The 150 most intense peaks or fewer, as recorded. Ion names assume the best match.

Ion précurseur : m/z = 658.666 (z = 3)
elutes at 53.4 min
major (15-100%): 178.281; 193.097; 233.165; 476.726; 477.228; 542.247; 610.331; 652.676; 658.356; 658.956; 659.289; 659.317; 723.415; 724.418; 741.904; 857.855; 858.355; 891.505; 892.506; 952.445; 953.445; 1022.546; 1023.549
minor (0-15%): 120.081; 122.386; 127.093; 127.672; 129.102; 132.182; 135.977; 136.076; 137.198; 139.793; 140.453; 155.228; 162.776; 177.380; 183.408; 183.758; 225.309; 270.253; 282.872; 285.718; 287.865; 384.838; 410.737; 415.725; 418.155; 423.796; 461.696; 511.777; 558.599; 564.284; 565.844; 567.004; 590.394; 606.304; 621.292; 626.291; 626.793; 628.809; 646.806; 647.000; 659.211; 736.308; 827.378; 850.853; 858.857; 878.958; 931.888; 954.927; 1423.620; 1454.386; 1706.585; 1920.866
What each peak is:
  621.292 y5+
  952.445 y8+
  476.726 y8++
  542.247 y9++
  626.291 y11++
  610.331 b6+
  723.415 b7+
  410.737 b8++
  891.505 b9+
  1022.546 b10+
  511.777 b10++
  129.102 y1-H2O+
  136.076 imm Y
  477.228 y8++ 13C
  626.793 y11++ 13C
  724.418 b7+ 13C
  892.506 b9+ 13C
  953.445 y8+ 13C
  1023.549 b10+ 13C
Ranked matches: {"RLAGPDIPAMPYAPTM(+15.99)EK": "90%"}
Theoretical neutral mass: 1972.9751 Da
Bond coverage: 6 of 17
Species: Bacillus subtilis
Neutral mass: 1972.976 Da
Order taken from the database: R1-D6, P11-A13, P14-K18

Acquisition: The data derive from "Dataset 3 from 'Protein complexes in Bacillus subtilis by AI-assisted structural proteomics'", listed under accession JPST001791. This one is from Bacillus subtilis subsp. subtilis str. 168. Sample conditions: strain: 168; material: cells, soluble proteome; treatment: in-cell crosslinking with DSSO; extract: crosslinked peptides enriched by cation exchange and size exclusion chromatography. Proteolysis was carried out with trypsin. The data come from Orbitrap Fusion Lumos.